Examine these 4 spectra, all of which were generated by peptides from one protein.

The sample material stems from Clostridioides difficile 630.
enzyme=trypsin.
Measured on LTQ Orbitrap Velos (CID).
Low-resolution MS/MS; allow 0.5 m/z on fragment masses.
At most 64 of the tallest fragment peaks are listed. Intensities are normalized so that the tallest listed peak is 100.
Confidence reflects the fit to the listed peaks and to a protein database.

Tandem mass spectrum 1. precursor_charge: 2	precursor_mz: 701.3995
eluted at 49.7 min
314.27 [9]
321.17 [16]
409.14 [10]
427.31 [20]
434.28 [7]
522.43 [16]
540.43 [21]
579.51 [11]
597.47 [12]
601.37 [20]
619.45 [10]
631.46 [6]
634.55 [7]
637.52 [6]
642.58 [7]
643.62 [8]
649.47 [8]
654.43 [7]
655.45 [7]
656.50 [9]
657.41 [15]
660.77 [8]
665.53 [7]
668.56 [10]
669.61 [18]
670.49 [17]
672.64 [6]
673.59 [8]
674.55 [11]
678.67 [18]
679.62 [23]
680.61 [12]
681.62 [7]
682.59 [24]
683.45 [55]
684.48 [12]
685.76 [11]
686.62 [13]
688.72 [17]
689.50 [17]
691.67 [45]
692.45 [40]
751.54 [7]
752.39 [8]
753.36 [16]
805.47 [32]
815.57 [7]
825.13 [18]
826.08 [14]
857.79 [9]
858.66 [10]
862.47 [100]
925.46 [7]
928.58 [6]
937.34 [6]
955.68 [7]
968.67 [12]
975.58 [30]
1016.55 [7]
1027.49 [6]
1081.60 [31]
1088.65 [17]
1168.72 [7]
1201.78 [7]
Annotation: 321.17 is y3 +SSK; 434.28 is y4 +I; 619.45 is y6 +NA; 805.47 is y8 +GE; 862.47 is y9 +G; 975.58 is y10 +I; 1088.65 is y11 +L; 1201.78 is y12 +I; 314.27 is b3 +TVI; 427.31 is b4 +L; 540.43 is b5 +I; 597.47 is b6 +G; 654.43 is b7 +G; 968.67 is b10 +ENA; 1081.60 is b11 +I; 1168.72 is b12 +S; 522.43 is b5-H2O; 579.51 is b6-H2O; 601.37 is y6-H2O or y12++
Leading candidate: TVILIGGENAISSK - almost certain

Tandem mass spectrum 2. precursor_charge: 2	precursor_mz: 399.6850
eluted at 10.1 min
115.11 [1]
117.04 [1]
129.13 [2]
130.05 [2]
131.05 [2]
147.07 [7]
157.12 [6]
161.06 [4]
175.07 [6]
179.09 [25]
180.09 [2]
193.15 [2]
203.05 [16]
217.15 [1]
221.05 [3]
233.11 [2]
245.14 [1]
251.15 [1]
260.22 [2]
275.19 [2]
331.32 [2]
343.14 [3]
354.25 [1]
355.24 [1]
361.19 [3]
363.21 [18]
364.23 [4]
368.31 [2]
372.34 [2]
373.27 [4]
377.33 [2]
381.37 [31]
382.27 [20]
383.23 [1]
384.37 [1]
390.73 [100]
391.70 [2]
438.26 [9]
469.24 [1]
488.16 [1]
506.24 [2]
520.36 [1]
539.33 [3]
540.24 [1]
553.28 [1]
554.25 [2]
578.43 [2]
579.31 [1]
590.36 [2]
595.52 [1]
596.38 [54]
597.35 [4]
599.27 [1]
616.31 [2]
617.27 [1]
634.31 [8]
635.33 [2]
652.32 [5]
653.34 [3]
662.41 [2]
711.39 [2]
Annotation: 147.07 is y1 +K; 438.26 is y3 +YQ; 539.33 is y4 +T; 596.38 is y5 +G; 711.39 is y6 +D; 203.05 is b2 +SD; 260.22 is b3 +G; 361.19 is b4 +T; 652.32 is b6 +YQ; 578.43 is y5-H2O; 343.14 is b4-H2O; 634.31 is b6-H2O; 175.07 is a2; 390.73 is precursor-H2O++; 540.24 is y4 isotope; 597.35 is y5 isotope; 653.34 is b6 isotope
Leading candidate: SDGTYQK - almost certain

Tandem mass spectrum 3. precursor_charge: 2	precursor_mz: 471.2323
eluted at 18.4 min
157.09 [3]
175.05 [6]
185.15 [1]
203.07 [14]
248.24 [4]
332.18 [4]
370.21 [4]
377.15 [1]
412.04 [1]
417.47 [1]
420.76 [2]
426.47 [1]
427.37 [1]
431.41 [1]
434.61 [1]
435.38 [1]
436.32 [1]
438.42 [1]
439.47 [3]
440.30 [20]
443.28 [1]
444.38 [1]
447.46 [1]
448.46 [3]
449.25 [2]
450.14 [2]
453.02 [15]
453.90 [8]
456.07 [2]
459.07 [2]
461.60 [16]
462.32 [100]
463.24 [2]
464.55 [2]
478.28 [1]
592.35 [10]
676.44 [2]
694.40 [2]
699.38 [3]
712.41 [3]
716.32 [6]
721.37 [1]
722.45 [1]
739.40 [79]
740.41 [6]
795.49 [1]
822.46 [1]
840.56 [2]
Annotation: 248.24 is y2 +TK; 592.35 is y5 +NTE; 739.40 is y6 +F; 370.21 is y6++; 840.56 is y7 +T; 420.76 is y7++; 203.07 is b2 +TT; 694.40 is b6; 332.18 is b3-H2O; 175.05 is a2; 462.32 is precursor-H2O++; 740.41 is y6 isotope
Leading candidate: TTFNTETK - almost certain

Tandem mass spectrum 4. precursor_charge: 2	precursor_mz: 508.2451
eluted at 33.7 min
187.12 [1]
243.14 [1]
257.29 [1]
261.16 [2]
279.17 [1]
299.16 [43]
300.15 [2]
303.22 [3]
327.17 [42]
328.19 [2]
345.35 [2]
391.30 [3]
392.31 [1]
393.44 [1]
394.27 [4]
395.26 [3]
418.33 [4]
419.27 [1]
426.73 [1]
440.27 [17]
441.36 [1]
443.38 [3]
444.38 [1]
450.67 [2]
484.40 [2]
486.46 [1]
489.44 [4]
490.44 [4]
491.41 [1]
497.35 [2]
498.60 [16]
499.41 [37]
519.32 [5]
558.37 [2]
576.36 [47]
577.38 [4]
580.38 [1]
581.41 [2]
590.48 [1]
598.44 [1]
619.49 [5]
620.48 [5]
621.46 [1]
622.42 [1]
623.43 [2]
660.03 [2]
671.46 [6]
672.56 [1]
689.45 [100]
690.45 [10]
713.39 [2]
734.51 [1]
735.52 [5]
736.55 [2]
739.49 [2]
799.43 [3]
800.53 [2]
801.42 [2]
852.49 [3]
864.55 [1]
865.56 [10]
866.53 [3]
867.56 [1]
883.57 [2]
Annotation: 303.22 is y3 +GAR; 418.33 is y4 +D; 519.32 is y5 +T; 576.36 is y6 +G; 689.45 is y7 +L; 852.49 is y8 +Y; 327.17 is b2 +YY; 440.27 is b3 +L; 497.35 is b4 +G; 713.39 is b6 +TD; 558.37 is y6-H2O; 671.46 is y7-H2O; 299.16 is a2; 499.41 is precursor-H2O++; 419.27 is y4 isotope; 441.36 is b3 isotope; 577.38 is y6 isotope; 672.56 is y7-H2O isotope; 690.45 is y7 isotope
Leading candidate: YYLGTDGAR - almost certain

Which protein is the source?
Cell wall protein cwp22 (cwp22, Q183E7).

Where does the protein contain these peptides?
SDGTYQK (190-196), YYLGTDGAR (227-235), TVILIGGENAISSK (416-429), TTFNTETK (436-443).

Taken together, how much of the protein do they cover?
6% of the protein: 38 of 644 residues.